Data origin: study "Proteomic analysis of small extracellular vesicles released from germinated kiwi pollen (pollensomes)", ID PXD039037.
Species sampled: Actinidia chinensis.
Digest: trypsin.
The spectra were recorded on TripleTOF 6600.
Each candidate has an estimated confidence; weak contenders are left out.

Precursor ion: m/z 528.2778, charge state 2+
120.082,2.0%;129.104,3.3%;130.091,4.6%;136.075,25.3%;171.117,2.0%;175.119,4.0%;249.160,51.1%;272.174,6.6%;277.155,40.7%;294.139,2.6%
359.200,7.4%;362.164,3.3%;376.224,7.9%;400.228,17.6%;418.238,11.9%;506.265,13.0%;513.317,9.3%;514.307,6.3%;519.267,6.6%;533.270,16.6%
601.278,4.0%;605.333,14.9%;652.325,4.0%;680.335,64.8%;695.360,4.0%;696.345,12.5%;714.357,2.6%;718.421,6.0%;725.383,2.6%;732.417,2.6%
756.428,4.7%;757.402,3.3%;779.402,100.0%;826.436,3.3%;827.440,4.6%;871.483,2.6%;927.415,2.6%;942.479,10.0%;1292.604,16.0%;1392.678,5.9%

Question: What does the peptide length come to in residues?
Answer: 9 amino acid residues.

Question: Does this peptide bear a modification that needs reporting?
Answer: No, there is none to report.

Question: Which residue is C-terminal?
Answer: That is arginine (R).

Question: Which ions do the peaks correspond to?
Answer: {"y7": 779.402, "y6": 680.335, "a2": 249.160, "b2": 277.155, "immonium Y": 136.075, "y4-H2O": 400.228, "y5": 533.270, "y4": 418.238, "y8": 942.479, "b3": 376.224, "prec-H2O^2": 519.267, "y1": 175.119, "immonium F": 120.082}

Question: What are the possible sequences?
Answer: LYVFDAATR
Match confidence: 0.99

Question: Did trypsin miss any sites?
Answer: Missed cleavages: none.

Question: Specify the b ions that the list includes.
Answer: b2 and b3.

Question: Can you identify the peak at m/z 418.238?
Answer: Assignment for m/z 418.238: y4, i.e. the last 4 residues (AATR), charge 1+.

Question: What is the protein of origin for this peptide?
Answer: aconitate hydratase (CEY00_Acc13650, A0A2R6QWM7), residues 858 to 866; number of other genes with the same peptide: 1.